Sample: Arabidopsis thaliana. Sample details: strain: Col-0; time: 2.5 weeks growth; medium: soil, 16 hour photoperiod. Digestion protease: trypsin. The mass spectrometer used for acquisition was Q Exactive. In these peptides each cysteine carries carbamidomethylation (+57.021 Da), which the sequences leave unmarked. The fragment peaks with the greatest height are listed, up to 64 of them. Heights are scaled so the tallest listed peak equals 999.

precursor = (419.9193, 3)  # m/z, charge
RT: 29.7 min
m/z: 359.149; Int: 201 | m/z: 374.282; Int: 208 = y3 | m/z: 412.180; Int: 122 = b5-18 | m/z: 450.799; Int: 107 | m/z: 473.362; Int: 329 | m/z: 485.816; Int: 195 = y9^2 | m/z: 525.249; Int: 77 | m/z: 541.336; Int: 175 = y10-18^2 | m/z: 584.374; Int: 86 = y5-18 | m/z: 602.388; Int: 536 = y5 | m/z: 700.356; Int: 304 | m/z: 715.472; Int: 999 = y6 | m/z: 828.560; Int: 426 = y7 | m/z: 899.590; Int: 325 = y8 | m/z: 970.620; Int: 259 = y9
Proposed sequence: ASEAAILEVVKK
Confidence: 99%
Elemental formula: C56H100N14O18; Calculated mass: 1256.7340 Da